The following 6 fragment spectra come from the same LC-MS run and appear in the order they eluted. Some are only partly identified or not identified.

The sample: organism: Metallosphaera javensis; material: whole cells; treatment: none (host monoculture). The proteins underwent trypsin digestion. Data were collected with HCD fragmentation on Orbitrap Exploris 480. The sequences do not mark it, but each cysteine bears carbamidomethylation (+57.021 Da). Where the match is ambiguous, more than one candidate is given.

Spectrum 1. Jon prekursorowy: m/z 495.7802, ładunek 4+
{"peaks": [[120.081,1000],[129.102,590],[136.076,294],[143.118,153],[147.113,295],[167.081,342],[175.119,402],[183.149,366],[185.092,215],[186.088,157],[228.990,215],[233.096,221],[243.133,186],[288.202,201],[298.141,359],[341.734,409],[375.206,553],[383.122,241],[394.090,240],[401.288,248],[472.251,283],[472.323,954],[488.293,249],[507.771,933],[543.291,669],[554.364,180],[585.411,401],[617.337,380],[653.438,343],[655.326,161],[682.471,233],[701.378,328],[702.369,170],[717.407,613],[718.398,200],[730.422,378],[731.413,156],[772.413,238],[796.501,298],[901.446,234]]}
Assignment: KVGVLGVIGAGQEAEFHIR - 0.90
Modified residues: none; Calculated mass: 1979.0952 Da; Cleavages seen: 7 of 18; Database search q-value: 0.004; Neutral mass: 1979.092 Da
Ion assignments: 120.081 F immonium; 175.119 y1; 186.088 internal-GAG; 288.202 y2; 554.364 b6; 653.438 b7; 655.326 y12-H2O^2; 701.378 y5; 772.413 y6; 901.446 y7
Probably mixed in: EMIELPMK/2 at m/z 495.75, with 147.113 y1; 375.206 y3; 488.293 y4; 617.337 y5; 730.422 y6

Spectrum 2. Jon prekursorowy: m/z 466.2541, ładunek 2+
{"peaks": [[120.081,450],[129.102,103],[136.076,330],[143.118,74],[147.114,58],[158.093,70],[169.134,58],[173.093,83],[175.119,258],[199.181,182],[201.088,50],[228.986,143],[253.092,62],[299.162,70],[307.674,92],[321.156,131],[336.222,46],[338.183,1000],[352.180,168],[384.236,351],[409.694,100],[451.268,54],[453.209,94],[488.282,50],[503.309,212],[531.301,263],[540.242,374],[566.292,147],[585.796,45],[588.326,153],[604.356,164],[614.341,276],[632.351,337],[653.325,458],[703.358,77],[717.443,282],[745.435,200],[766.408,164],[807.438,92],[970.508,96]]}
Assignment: unassigned
Neutral mass: 930.494 Da

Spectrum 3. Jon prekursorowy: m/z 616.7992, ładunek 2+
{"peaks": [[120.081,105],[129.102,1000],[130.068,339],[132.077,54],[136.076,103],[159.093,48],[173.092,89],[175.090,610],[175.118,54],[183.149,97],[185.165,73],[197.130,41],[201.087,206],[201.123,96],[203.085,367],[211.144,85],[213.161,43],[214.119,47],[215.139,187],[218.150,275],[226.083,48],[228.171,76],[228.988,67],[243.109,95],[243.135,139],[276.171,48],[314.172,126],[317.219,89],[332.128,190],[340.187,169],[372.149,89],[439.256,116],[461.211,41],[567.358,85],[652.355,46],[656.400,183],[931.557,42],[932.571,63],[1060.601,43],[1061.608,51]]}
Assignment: EWTELLGNDR - 0.45; else other - 0.55
Neutral mass: 1231.584 Da
Ion assignments: 159.093 W immonium; 175.118 y1; 461.211 y4
Probably mixed in: MAELVNQEFKPLEVKA/3 at m/z 616.00, with 203.085 b2; 218.150 y2; 317.219 y3; 332.128 b3; 656.400 y6; 931.557 y8; 1060.601 y9

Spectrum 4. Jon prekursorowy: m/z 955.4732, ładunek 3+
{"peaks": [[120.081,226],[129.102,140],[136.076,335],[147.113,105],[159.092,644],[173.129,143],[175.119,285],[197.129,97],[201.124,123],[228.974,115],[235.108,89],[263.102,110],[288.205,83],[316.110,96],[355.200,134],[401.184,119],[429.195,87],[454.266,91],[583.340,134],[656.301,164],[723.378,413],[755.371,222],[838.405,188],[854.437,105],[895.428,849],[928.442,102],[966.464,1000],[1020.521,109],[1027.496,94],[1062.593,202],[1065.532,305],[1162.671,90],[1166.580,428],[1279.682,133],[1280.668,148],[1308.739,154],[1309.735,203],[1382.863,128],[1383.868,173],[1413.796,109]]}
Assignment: no reliable match
Neutral mass: 2863.398 Da

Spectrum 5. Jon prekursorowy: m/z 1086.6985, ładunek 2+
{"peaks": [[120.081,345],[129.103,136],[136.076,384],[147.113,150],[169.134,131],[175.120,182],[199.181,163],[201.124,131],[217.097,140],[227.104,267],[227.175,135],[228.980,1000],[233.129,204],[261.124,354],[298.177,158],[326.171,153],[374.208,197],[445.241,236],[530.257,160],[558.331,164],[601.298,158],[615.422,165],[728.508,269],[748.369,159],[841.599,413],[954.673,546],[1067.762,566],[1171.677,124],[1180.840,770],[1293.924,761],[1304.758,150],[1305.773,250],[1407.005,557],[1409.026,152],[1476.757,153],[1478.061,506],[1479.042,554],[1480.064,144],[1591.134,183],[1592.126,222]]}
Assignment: FSSPYLAILLILIILTRLI - 0.90
Modified residues: none; Calculated mass: 2171.3697 Da; Cleavages seen: 10 of 18; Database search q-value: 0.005; Neutral mass: 2171.382 Da
Ion assignments: 120.081 F immonium; 136.076 Y immonium; 217.097 b2-H2O; 227.175 y2-H2O; 233.129 internal-PY-CO; 261.124 internal-PY; 374.208 internal-PYL; 558.331 internal-PYLAI; 615.422 y5; 728.508 y6; 748.369 b7-H2O; 841.599 y7; 954.673 y8; 1067.762 y9; 1180.840 y10; 1293.924 y11; 1407.005 y12; 1478.061 y13; 1591.134 y14; 1592.126 y14 isotope

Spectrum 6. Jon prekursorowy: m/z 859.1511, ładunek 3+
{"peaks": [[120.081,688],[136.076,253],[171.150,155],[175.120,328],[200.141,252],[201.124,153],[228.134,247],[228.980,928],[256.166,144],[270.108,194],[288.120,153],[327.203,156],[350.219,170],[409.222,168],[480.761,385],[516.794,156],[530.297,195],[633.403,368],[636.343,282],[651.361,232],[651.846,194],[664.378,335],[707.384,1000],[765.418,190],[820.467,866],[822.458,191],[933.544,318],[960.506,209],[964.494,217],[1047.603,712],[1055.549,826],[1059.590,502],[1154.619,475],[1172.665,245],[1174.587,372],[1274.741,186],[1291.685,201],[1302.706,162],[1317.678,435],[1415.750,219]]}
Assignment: no reliable match
Neutral mass: 2574.431 Da